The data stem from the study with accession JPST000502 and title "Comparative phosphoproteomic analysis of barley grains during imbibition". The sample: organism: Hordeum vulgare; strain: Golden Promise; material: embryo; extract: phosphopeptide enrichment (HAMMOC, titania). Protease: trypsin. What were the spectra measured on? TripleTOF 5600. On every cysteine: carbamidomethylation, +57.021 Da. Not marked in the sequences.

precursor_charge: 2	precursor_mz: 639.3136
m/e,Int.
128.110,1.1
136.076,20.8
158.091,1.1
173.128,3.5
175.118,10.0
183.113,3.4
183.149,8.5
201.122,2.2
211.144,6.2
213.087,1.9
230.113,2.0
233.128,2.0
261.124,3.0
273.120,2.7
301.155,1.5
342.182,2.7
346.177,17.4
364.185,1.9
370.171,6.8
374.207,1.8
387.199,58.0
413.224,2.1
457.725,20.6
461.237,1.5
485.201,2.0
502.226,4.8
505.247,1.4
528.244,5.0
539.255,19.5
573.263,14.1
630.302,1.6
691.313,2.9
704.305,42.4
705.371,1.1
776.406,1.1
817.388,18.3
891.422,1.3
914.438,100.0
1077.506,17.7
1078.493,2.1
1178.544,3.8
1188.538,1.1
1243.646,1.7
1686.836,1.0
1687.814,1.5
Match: VTYPIMADPDR (0.99)
Modifications: none
Elemental formula: C56H88N14O18S
Intensity explained: 95%
Bonds covered: 9 of 10
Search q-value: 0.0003
Neutral mass: 1276.613 Da
Order not fixed by the main ion series: P9-D10
Peak labels: y1 +R (175.12), y3 +PD (387.20), y4 +D (502.23), y5 +A (573.26), y6 +M (704.31), y7 +I (817.39), y8 +P (914.44), y8^2 (457.73), y9 +Y (1077.51), y9^2 (539.26), y10 +T (1178.54), b2 +VT (201.12), b3 +Y (364.19), b4 +P (461.24), b6 +IM (705.37), b7 +A (776.41), b8 +D (891.42), y1-NH3 (158.09), y2-NH3 (273.12), y3-NH3 (370.17), y4-NH3 (485.20), b2-H2O (183.11), b3-H2O (346.18), a2 (173.13), p-H2O^2 (630.30), int PI-CO (183.15), int PI (211.14), int DP (213.09), int YP-CO (233.13), int YP (261.12), int PIM (342.18), int YPI (374.21), int PIMA (413.22), int YPIM (505.25), imm. Y (136.08)